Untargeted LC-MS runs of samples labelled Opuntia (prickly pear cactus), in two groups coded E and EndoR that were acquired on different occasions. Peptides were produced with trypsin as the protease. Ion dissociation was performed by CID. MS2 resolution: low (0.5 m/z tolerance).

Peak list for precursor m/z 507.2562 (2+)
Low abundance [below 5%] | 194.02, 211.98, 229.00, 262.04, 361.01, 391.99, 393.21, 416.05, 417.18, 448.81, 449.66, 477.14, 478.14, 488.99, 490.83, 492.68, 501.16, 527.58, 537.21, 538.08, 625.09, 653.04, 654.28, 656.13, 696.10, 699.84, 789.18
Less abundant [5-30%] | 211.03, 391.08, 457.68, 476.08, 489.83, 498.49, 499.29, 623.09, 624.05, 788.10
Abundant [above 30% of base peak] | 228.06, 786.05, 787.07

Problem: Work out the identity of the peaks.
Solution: 262.04 is y2 +SR; 361.01 is y3 +V; 476.08 is y4 +D; 623.09 is y5 +F; 786.05 is y6 +Y; 457.68 is y7++ +Q; 228.06 is b2 +VQ; 391.08 is b3 +Y; 211.03 is b2-NH3; 391.99 is b3 iso1; 477.14 is y4 iso1; 624.05 is y5 iso1; 787.07 is y6 iso1

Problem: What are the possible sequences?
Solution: {"VQYFDVSR": "high"}

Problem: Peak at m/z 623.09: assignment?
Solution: The m/z 623.09 peak is y5, meaning the last 5 residues (FDVSR), charge 1+.

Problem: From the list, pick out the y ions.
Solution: y2, y3, y4, y5, y6 and y7.